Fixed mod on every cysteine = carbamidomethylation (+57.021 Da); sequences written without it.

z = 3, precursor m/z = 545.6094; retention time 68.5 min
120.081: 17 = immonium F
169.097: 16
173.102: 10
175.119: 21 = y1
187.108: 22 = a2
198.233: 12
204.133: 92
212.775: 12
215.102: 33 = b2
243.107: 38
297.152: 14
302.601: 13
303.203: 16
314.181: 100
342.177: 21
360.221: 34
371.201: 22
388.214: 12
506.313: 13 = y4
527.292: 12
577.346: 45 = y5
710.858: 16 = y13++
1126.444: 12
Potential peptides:
1) VDGISRDEADAFALR	fairly confident
Theoretical neutral mass: 1633.8060 Da
Precursor error: +0.2 ppm
Share of listed intensity explained: 28%
Neutral mass: 1633.806 Da
Residues the ladder does not order: V1-D2, G3-D10, F12-L14

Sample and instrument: The analysed material came from Microbacterium sp. Conditions of this sample: strain: Viu2A. Proteins were cut into peptides with trypsin. Run on Q Exactive HF.